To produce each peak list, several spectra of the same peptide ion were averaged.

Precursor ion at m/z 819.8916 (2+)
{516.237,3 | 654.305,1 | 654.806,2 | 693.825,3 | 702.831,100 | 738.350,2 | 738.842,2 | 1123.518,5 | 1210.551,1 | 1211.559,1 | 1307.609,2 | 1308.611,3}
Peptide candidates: {"YAPPSPGQTSEVYSR": "very likely, 90%"}
Calculated mass: 1637.7686 Da | Share of listed intensity explained: 100% | Bond coverage: 5 of 14 | Order taken from the database: P6-R15
Peak assignments:
516.237	b(5)
654.305	y(12)^2+
654.806	y(12)^2+ isotope
693.825	y(13)-H2O^2+
702.831	y(13)^2+
738.350	y(14)^2+
738.842	y(14)^2+ isotope
1123.518	y(10)
1210.551	y(11)
1211.559	y(11) isotope
1307.609	y(12)
1308.611	y(12) isotope

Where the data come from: The sample was sourced from Zea mays. The experiment used CID for fragmentation.